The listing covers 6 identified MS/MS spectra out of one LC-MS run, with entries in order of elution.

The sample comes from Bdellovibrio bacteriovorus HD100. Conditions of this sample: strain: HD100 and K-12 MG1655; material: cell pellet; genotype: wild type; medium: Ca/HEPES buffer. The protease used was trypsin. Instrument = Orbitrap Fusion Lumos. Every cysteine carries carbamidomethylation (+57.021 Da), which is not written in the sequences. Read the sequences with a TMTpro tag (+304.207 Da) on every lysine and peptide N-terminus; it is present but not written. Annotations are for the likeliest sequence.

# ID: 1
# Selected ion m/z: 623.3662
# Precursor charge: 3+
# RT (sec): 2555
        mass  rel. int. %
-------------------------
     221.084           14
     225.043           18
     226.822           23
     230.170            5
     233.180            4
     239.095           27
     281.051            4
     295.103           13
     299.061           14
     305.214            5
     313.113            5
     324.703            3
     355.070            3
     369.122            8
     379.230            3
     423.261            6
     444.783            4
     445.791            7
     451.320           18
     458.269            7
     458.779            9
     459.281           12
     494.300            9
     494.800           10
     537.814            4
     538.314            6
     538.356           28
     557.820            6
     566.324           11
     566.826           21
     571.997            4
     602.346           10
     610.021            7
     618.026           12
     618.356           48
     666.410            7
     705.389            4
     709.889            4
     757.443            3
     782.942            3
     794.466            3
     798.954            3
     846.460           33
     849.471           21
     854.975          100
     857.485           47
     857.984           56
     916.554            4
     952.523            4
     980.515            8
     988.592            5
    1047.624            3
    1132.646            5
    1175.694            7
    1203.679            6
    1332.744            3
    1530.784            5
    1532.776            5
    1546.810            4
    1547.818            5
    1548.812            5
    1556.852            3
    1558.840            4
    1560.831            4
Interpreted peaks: y1 (451.32); y2 (538.36); y3 (666.41); y5 (794.47); b5++ (423.26); b6 (916.55); b6++ (458.78); b7++ (494.30); b8++ (537.81); b9++ (566.32); y3-H2O++ (324.70); b4-NH3 (757.44); b4-NH3++ (379.23); cleaved tag (305.21); b7++ 13C (494.80)
Proposed sequence: REIAAAASGAQSK, almost certain, 99%
Theoretical neutral mass: 1867.0773 Da
Precursor mass error: -0.3 ppm
Bond coverage: 8 of 12
Observed mass: 1867.077 Da
Residues whose order the peaks leave open: R1-A5

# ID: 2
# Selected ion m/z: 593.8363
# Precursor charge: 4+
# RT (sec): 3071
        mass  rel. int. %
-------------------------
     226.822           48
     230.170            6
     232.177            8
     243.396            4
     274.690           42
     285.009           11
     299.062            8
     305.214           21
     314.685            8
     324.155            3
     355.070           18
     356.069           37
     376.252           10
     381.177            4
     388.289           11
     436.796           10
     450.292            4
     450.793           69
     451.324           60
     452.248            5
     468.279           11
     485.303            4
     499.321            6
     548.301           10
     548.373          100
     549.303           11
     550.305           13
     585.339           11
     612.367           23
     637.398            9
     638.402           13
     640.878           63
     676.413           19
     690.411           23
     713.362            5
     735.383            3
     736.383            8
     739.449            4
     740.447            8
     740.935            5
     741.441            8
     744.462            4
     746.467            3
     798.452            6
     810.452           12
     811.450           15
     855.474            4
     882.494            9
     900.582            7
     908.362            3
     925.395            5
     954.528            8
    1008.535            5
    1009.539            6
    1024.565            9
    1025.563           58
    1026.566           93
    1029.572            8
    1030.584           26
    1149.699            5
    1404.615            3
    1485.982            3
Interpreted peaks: y1 (451.32); y2 (548.37); y2++ (274.69); b1 (468.28); b2 (900.58); b2++ (450.79); b3++ (499.32); b5++ (612.37); b6++ (640.88); b7++ (690.41); b8++ (740.94); b9++ (798.45); b10++ (855.47); internal PPE (324.16); internal PPEG (381.18); cleaved tag (305.21); b8++ 13C (741.44)
Proposed sequence: YKPPEGVTDNDPK, almost certain, 99%
Theoretical neutral mass: 2371.3205 Da
Precursor mass error: -1.9 ppm
Bond coverage: 11 of 12
Observed mass: 2371.316 Da
Residues whose order the peaks leave open: P4-E5

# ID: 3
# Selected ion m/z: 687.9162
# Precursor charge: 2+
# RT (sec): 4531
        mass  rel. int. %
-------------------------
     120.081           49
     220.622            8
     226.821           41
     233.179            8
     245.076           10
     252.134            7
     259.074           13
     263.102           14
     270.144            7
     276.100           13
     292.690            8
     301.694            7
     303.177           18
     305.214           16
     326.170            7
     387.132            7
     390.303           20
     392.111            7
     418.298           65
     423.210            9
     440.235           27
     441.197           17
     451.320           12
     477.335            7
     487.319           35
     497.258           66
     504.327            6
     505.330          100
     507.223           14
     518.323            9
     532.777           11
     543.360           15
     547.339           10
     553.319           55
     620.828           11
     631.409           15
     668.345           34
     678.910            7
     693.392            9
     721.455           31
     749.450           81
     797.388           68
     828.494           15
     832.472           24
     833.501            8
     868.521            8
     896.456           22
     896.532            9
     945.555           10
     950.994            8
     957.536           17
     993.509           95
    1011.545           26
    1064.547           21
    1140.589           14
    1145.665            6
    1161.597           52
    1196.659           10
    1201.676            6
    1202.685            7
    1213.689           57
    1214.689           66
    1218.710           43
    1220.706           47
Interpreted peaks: y5 (543.36); y8 (828.49); y9 (957.54); b1 (418.30); b2 (547.34); b5 (832.47); b6 (945.56); a1 (390.30); p-H2O++ (678.91); cleaved tag (305.21)
Proposed sequence: IEVGELVGVR, highly likely, 90%
Theoretical neutral mass: 1373.8203 Da
Precursor mass error: -1.8 ppm
Bond coverage: 4 of 9
Observed mass: 1373.818 Da
Residues whose order the peaks leave open: V3-E5, V7-R10
Looks chimeric with: LSPFFDEM[Oxidation]QATPAPVEDIHGAR, 4+, precursor 687.85. Ions: y3 (303.18); y4 (440.24); b2 (505.33); y5 (553.32); y6 (668.35); b4 (749.45); y7 (797.39); y8 (896.46); y9 (993.51); b6 (1011.55); y10 (1064.55); b7 (1140.59); y11 (1161.60)

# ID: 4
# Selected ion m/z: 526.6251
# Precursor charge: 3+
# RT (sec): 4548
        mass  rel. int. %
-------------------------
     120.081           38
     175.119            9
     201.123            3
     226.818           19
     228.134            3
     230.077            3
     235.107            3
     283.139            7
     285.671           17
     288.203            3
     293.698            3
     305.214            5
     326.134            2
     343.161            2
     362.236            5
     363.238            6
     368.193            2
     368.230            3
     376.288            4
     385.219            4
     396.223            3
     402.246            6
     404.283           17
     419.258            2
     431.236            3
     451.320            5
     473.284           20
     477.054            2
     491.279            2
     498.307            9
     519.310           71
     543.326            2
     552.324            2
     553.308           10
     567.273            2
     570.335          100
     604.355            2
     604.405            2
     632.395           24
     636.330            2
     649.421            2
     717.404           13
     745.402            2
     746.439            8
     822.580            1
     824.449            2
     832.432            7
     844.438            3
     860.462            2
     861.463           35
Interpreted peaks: y1 (175.12); y2 (288.20); y3 (402.25); y4 (473.28); y5 (570.34); y5++ (285.67); y6 (717.40); y7 (832.43); b1 (404.28); b2 (519.31); b3 (632.40); b4 (746.44); b5 (861.46); y3-NH3 (385.22); y5-NH3 (553.31); b5-NH3 (844.44); a1 (376.29); a3 (604.41); internal LN (228.13); internal ND (230.08); internal PAN (283.14); internal DLN (343.16); internal PANL (396.22); imm F (120.08); cleaved tag (305.21)
Proposed sequence: VDLNDFPANLR, almost certain, 99%
Theoretical neutral mass: 1576.8534 Da
Precursor mass error: +0.0 ppm
Bond coverage: 10 of 10
Observed mass: 1576.853 Da
Residues whose order the peaks leave open: none

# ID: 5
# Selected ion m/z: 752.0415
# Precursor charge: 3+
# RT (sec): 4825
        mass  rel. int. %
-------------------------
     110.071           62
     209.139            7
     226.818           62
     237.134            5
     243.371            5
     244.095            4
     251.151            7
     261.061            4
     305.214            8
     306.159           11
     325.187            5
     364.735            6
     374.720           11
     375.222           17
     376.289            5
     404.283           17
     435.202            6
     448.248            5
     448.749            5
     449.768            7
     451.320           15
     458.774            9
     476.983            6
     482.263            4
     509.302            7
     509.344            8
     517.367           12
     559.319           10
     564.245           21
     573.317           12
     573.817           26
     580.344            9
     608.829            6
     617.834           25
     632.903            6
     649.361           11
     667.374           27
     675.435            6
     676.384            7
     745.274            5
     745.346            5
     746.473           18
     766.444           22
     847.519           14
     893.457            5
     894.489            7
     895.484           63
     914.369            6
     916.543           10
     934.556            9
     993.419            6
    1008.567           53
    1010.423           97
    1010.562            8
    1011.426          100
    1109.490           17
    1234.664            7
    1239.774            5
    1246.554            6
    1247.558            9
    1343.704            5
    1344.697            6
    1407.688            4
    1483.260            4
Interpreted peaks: y2 (306.16); y3 (435.20); y4 (564.25); y8 (1010.42); y9 (1109.49); y10 (1246.55); b2 (509.30); b3 (580.34); b4 (667.37); b5 (766.44); b6 (895.48); b7 (1008.57); b8++ (573.32); b4-H2O (649.36); internal HV-CO (209.14); internal HV (237.13); internal IH (251.15); imm H (110.07); cleaved tag (305.21); y8 13C (1011.43)
Proposed sequence: GFASVEIHVPFSDEEMR, almost certain, 99%
Theoretical neutral mass: 2253.1061 Da
Precursor mass error: -1.5 ppm
Bond coverage: 11 of 16
Observed mass: 2253.103 Da
Residues whose order the peaks leave open: G1-F2, P10-D13, M16-R17

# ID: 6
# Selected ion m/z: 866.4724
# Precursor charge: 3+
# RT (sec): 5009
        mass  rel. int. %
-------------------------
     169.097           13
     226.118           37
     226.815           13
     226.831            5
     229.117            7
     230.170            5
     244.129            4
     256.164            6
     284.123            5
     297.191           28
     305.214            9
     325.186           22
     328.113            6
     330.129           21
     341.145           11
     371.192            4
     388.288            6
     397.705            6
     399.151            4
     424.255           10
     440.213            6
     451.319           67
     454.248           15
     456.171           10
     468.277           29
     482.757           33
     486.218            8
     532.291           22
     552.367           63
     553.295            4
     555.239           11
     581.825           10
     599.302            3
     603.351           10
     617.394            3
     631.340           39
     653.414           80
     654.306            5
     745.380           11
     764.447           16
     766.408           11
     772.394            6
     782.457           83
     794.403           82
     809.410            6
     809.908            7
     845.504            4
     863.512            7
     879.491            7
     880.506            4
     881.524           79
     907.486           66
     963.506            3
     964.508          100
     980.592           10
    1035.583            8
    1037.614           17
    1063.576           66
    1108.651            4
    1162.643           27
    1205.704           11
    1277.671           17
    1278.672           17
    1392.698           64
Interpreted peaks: y1 (451.32); y2 (552.37); y3 (653.41); y4 (782.46); y5 (881.52); y6 (980.59); y7 (1037.61); y8 (1108.65); y9 (1205.70); y9++ (603.35); b1 (468.28); b2 (631.34); b3 (794.40); b4 (907.49); b5 (964.51); b6 (1063.58); b7 (1162.64); b8 (1277.67); b9 (1392.70); y4-H2O (764.45); y5-H2O (863.51); a3 (766.41); a4 (879.49); a6 (1035.58); internal PA (169.10); internal PAG (226.12); internal VE (229.12); internal GVV (256.16); internal DPA (284.12); internal PAGV (325.19); internal DDP (328.11); internal VDD (330.13); internal DPAG (341.15); internal GVVD (371.19); internal DDPA (399.15); internal PAGVV (424.26); internal PAGVVE (553.30); cleaved tag (305.21); b8 13C (1278.67)
Proposed sequence: YYYIGVVDDPAGVVETTK, almost certain, 99%
Theoretical neutral mass: 2596.3922 Da
Precursor mass error: +1.2 ppm
Bond coverage: 17 of 17
Observed mass: 2596.395 Da
Residues whose order the peaks leave open: none